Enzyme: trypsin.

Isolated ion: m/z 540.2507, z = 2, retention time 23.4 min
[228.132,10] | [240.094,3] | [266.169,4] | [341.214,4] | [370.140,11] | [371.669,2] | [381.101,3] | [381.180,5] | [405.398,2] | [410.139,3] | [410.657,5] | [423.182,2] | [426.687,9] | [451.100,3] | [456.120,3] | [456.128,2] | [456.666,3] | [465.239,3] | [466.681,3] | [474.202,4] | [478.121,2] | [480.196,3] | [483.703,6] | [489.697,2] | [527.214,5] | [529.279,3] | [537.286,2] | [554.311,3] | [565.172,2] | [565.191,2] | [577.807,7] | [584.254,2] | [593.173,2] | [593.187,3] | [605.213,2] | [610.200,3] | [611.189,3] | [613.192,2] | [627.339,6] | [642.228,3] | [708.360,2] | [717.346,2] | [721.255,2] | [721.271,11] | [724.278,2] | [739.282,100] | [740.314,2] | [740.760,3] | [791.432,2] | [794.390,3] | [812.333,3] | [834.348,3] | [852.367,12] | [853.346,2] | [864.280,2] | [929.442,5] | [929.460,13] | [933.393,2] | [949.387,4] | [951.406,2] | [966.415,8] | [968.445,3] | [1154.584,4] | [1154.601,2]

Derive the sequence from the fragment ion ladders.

From precursor m/z 540.2507 and charge 2+, the neutral mass comes to 1078.487 Da.

The y series goes from the C-terminus, and its starting value is water plus a proton (19.018):
y 642.228: +623.210 = a stretch of undetermined residues
y 739.282: +97.054 = P
y 852.367: +113.085 = L/I
y 966.415: +114.048 = N
Delta (MH+ - last y): 113.08 = L/I

b series read N-terminus first; origin at a proton (1.007):
b2 228.132: +227.125 = a gap, perhaps A + R, or L/I + N, or Q + V
b3 341.214: +113.082 = L/I
b 933.393: +592.179 = a stretch of undetermined residues
From the last b ion to the whole peptide (MH+ - H2O): 128.09 = K

From b 933.393, y 642.228 and the neutral mass: 495.12 = a stretch of undetermined residues

The steps fix LNLP<495.12>K, where a mass stands for residues that they leave open. Leu and Ile weigh the same, so both are written L.

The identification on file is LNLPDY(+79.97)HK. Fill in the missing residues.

The gap of 495.12 is DY(+79.97)H, calculated 495.116.
Whole peptide: calculated 1078.485 Da, measured 1078.487.

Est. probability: 99%
Peak identities:
ion	m/z
b2	228.132
b3	341.214
y5++	370.140
y6++	426.687
internal PDY(+79.97)	456.120
y7++	483.703
internal PDY(+79.97)H	593.173
y4	642.228
y5-H2O	721.271
y5	739.282
y6-H2O	834.348
y6	852.367
b7	933.393
y7-NH3	949.387
y7	966.415